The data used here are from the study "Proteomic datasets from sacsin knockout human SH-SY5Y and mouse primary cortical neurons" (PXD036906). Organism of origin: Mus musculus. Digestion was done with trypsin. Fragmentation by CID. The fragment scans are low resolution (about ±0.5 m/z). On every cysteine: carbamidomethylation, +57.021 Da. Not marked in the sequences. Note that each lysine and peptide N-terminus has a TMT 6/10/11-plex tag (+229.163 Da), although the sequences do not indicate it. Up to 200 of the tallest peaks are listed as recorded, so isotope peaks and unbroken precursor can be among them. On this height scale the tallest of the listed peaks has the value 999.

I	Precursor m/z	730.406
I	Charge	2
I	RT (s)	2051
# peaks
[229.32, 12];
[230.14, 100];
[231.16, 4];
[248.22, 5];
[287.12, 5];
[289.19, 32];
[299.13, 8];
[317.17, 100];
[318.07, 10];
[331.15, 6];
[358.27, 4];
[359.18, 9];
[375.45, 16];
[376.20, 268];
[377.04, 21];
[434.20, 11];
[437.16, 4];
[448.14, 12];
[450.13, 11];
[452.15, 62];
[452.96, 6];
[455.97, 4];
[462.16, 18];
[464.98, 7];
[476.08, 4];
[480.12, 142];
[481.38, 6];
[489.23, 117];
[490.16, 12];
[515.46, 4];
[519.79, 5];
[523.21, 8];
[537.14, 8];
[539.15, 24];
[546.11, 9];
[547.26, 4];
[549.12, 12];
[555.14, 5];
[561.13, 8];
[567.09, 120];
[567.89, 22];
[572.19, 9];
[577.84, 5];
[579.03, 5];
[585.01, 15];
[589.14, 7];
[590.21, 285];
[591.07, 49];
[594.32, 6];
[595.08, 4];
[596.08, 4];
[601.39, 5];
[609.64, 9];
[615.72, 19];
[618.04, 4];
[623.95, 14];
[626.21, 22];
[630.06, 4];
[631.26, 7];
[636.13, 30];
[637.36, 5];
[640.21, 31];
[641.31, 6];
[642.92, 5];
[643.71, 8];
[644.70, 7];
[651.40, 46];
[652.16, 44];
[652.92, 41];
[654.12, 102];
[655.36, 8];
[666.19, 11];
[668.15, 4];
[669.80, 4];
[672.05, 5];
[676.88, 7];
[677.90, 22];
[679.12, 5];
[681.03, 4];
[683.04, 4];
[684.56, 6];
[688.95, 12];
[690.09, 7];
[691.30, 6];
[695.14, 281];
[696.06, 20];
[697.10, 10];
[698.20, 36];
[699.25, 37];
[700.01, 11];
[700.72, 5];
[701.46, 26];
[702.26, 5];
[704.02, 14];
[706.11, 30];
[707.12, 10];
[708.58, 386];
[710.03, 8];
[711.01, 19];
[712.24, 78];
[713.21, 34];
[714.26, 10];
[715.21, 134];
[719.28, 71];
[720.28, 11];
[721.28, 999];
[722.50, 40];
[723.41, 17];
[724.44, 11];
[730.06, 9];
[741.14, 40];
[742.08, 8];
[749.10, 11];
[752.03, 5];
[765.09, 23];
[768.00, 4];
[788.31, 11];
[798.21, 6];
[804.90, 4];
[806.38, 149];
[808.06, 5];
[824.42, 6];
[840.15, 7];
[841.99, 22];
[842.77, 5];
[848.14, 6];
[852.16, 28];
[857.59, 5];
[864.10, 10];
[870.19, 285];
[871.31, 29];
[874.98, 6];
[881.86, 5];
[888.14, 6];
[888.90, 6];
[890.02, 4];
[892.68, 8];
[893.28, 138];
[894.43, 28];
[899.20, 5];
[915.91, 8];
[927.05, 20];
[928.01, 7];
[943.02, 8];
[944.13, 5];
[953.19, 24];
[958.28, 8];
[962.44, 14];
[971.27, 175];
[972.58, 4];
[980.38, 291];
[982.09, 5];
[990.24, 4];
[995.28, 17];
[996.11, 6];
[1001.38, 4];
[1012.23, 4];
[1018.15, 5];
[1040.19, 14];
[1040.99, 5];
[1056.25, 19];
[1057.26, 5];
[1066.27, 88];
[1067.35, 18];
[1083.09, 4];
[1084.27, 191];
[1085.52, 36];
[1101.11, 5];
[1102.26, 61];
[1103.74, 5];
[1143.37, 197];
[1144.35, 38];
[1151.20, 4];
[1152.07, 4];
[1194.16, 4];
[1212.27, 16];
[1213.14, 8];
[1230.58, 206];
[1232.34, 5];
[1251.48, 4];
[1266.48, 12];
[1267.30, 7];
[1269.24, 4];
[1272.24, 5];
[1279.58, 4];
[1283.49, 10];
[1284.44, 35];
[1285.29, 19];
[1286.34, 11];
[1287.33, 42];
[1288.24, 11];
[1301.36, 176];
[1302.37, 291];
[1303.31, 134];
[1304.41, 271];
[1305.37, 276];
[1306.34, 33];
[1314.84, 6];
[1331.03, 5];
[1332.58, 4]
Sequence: SYSSSETLK (prob. 0.99)
Modifications: only the fixed ones; Monoisotopic mass: 1458.7972 Da; Explained intensity: 50%; Backbone bonds with an ion: 8 of 8; Precursor neutral mass: 1458.797 Da; Order not shown by the fragments: none
Fragment assignments:
317.17,b(1)
376.20,y(1)
377.04,y(1) 13C
452.15,a(2)
480.12,b(2)
489.23,y(2)
490.16,y(2) 13C
539.15,a(3)
567.09,b(3)
590.21,y(3)
591.07,y(3) 13C
626.21,a(4)
636.13,b(4)-H2O
654.12,b(4)
719.28,y(4)
720.28,y(4) 13C
721.28,prec-H2O++
741.14,b(5)
742.08,b(5) 13C
806.38,y(5)
852.16,b(6)-H2O
870.19,b(6)
871.31,b(6) 13C
893.28,y(6)
894.43,y(6) 13C
953.19,b(7)-H2O
971.27,b(7)
980.38,y(7)
1066.27,b(8)-H2O
1067.35,b(8)-H2O 13C
1084.27,b(8)
1143.37,y(8)
1144.35,y(8) 13C